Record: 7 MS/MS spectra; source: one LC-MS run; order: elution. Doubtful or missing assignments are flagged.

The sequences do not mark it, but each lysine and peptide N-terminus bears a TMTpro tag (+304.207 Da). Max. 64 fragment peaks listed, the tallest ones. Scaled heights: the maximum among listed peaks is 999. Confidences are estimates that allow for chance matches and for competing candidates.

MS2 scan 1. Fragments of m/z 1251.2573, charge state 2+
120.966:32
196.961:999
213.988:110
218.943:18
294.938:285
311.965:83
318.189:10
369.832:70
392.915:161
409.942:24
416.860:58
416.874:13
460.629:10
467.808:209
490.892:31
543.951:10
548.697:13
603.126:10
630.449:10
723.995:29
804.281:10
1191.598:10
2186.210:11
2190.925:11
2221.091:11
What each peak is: nothing assigned
Proposed sequence: no reliable match

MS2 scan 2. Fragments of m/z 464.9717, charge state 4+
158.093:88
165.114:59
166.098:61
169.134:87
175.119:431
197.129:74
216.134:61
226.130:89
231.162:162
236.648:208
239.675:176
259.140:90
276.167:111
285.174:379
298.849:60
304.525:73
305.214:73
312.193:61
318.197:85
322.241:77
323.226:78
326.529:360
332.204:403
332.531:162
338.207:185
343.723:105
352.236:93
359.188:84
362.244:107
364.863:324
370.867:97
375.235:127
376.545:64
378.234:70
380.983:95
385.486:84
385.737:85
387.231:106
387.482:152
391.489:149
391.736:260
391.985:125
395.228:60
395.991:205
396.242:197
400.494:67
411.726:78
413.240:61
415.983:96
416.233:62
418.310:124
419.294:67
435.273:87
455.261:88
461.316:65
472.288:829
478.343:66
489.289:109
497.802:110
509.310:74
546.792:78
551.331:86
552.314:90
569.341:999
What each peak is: nothing assigned
Proposed sequence: not identified

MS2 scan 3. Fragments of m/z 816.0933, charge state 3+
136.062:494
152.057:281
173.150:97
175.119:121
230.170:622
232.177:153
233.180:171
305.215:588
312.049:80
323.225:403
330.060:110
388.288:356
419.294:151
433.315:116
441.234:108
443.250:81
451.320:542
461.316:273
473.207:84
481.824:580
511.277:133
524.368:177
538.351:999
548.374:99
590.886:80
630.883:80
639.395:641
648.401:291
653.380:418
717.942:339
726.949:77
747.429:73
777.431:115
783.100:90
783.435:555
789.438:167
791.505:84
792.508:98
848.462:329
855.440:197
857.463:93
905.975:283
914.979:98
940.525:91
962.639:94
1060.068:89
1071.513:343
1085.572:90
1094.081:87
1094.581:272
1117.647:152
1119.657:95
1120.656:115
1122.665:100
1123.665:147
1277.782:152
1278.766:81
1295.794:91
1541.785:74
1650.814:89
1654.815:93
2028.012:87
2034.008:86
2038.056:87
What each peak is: 451.320 (y1), 538.351 (y2), 653.380 (y3), 855.440 (y5), 1071.513 (y7), 461.316 (b1), 962.639 (b3-H3PO4), 481.824 (b3-H3PO4++), 1277.782 (b6-H3PO4), 639.395 (b6-H3PO4++), 747.429 (b8-H3PO4++), 848.462 (b10-H3PO4++), 905.975 (b11-H3PO4++), 783.435 (precursor-H3PO4+++), 305.215 (cleaved tag)
Proposed sequence: RKS[+79.9663]LSDSESDDSK (0.80) or RKSLSDS[+79.9663]ESDDSK (0.20)
Same sequence; the site is what is uncertain.

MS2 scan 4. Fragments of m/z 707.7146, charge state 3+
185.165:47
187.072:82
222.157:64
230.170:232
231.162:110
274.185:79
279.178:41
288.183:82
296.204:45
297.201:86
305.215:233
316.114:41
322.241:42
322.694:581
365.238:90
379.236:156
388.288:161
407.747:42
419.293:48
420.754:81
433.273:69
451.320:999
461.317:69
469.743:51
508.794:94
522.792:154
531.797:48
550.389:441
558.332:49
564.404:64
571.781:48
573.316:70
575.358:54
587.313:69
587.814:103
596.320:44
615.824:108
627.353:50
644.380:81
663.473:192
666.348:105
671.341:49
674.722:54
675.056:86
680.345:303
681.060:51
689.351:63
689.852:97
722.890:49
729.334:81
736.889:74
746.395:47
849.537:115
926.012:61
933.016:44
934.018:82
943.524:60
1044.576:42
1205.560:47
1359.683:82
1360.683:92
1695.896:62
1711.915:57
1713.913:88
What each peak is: 451.320 (y1), 550.389 (y2), 663.473 (y3), 849.537 (y5), 461.317 (b1), 231.162 (b1++), 575.358 (b2), 288.183 (b2++), 571.781 (b7++), 729.334 (b10++), 558.332 (b2-NH3), 279.178 (b2-H2O++), 644.380 (b3-H3PO4), 322.694 (b3-H3PO4++), 379.236 (b4-H3PO4++), 469.743 (b5-H2O++), 1044.576 (b7-H3PO4), 522.792 (b7-H3PO4++), 587.313 (b8-H3PO4++), 615.824 (b9-H3PO4++), 1359.683 (b10-H3PO4), 680.345 (b10-H3PO4++), 736.889 (b11-H3PO4++), 674.722 (precursor-H3PO4+++), 187.072 (internal-GE), 316.114 (internal-GEE), 305.215 (cleaved tag), 587.814 (b8-H3PO4++ 13C), 675.056 (precursor-H3PO4+++ 13C), 1360.683 (b10-H3PO4 13C)
Proposed sequence: RNS[+79.9663]LTGEEGELVK selected as M+1 (0.90)

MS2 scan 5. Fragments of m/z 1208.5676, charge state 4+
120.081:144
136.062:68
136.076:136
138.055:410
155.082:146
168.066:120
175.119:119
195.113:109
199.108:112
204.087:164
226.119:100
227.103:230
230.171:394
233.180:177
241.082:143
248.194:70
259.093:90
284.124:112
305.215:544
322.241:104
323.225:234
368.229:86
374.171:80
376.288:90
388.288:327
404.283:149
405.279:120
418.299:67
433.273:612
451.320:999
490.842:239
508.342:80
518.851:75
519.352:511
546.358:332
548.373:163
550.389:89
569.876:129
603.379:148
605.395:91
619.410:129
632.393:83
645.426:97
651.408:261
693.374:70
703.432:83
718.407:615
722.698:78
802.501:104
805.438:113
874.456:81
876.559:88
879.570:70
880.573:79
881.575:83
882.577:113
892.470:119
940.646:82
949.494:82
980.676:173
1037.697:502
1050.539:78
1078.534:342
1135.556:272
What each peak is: 451.320 (y1), 940.646 (y3), 1037.697 (y4), 519.352 (y4++), 569.876 (y5++), 651.408 (y6++), 284.124 (internal-EGP), 374.171 (internal-PEF), 120.081 (Imm-F), 136.076 (Imm-Y), 305.215 (cleaved tag)
Proposed sequence: ELGDS[+79.9663]S[+79.9663]GEGPEFVEEEEEVALRSDSEGSDYTPGKK (0.15) or ELGDS[+79.9663]SGEGPEFVEEEEEVALRSDS[+79.9663]EGSDYTPGKK (0.10) or ELGDS[+79.9663]SGEGPEFVEEEEEVALRS[+79.9663]DSEGSDYTPGKK (0.10) or ELGDSS[+79.9663]GEGPEFVEEEEEVALRSDS[+79.9663]EGSDYTPGKK (0.05) or something unlisted (0.60)
Same sequence; the site is what is uncertain.

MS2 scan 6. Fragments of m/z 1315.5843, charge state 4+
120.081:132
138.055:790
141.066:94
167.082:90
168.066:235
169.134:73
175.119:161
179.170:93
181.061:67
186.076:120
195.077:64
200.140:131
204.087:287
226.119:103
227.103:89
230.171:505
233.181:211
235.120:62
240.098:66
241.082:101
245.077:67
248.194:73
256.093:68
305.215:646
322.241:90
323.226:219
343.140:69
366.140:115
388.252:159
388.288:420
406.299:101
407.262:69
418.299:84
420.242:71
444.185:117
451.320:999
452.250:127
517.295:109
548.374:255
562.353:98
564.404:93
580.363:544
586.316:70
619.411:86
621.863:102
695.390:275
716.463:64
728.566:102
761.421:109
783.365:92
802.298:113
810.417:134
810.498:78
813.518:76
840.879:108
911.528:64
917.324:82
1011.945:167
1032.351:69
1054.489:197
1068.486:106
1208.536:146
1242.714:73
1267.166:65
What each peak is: nothing assigned
Proposed sequence: unknown

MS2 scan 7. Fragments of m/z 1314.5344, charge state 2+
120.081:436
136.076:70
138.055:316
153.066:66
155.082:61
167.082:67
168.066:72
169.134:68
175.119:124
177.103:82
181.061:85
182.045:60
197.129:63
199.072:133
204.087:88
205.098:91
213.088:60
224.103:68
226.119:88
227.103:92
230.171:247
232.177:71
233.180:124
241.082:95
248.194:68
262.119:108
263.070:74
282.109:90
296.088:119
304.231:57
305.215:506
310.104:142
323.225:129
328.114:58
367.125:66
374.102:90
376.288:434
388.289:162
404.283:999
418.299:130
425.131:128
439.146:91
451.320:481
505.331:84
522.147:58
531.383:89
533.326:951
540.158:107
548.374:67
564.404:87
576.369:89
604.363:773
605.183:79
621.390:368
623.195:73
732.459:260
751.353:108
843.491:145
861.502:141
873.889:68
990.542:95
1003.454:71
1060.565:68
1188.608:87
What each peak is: nothing assigned
Proposed sequence: no reliable match

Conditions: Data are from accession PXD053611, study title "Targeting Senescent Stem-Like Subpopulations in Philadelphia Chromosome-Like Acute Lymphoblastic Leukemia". Sample: Mus musculus. Sample conditions: run type: fraction series; material: leukemia cells from xenograft; health: CRLF2-rearranged Ph-like B-cell acute lymphoblastic leukemia; treatment: ruxolitinib in vivo; extract: TiO2 phosphopeptide enrichment; mixed channels: ruxolitinib 0, 3, 7, 28, 56 days in two xenograft models; fraction: 9. Digestion: trypsin. Run on Q Exactive HF, fragmented with HCD.